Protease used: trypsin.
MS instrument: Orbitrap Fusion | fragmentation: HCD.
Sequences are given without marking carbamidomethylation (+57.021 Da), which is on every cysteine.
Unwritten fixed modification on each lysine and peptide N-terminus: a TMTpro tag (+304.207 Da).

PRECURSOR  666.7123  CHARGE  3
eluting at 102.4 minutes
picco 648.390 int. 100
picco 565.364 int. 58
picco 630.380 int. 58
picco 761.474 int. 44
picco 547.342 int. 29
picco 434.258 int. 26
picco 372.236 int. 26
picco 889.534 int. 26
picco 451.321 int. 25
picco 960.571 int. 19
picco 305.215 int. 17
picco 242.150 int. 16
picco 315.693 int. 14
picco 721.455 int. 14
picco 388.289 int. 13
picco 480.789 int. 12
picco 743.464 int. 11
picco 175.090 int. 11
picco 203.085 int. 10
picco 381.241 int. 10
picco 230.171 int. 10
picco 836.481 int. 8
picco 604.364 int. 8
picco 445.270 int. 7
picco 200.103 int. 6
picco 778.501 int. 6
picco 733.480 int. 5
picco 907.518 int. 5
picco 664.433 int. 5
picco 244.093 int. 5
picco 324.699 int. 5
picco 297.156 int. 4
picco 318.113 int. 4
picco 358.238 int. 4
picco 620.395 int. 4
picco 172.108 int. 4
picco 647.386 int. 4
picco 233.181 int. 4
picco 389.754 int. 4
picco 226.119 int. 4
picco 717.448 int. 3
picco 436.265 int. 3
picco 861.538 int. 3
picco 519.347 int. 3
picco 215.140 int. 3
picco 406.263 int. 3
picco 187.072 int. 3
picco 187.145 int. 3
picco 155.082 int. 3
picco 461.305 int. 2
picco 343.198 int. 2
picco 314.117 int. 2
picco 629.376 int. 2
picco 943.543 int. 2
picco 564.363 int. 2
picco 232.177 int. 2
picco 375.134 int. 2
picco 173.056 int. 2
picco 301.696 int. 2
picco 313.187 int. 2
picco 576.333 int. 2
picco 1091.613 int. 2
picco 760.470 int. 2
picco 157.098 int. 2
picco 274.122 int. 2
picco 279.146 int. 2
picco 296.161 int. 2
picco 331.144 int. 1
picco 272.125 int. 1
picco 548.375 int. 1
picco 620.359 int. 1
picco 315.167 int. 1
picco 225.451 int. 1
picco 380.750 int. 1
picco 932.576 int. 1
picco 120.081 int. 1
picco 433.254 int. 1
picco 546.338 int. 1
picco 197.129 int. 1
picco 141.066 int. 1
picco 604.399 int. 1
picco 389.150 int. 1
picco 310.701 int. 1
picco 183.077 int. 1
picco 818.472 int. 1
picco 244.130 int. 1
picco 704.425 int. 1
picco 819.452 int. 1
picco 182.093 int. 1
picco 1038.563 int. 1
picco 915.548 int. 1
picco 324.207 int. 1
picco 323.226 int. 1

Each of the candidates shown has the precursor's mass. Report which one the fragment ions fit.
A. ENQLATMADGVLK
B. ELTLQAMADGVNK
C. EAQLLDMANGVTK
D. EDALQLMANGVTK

B fits best. How many b and y ions does each candidate match? 2 for A, 14 for B, 2 for C and 2 for D.

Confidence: very strong, 99%
Matched peaks: 648.390 (b3) | 565.364 (y2) | 630.380 (b3-18) | 761.474 (b4) | 547.342 (b2) | 434.258 (b1) | 889.534 (b5) | 451.321 (y1) | 960.571 (b6) | 305.215 (whole tag) | 242.150 (internal-LQ) | 721.455 (y4) | 743.464 (b4-18) | 175.090 (internal-AM-28) | 203.085 (internal-AM) | 836.481 (y5) | 200.103 (internal-QA) | 733.480 (a4) | 907.518 (y6) | 664.433 (y3) | 244.093 (internal-ADG) | 318.113 (internal-MAD) | 620.395 (a3) | 172.108 (internal-QA-28) | 861.538 (a5) | 519.347 (a2) | 215.140 (internal-LT) | 406.263 (a1) | 187.072 (internal-AD) | 187.145 (internal-LT-28) | 343.198 (internal-TLQ) | 943.543 (b6-17) | 375.134 (internal-MADG) | 173.056 (internal-DG) | 313.187 (internal-LQA) | 1091.613 (b7) | 157.098 (internal-GV) | 274.122 (internal-AMA) | 331.144 (internal-QAM) | 272.125 (internal-DGV) | 932.576 (a6) | 197.129 (internal-LT-18) | 389.150 (internal-AMAD) | 818.472 (y5-18) | 704.425 (y4-17) | 819.452 (y5-17) | 1038.563 (y7) | 324.207 (y3-17(2+))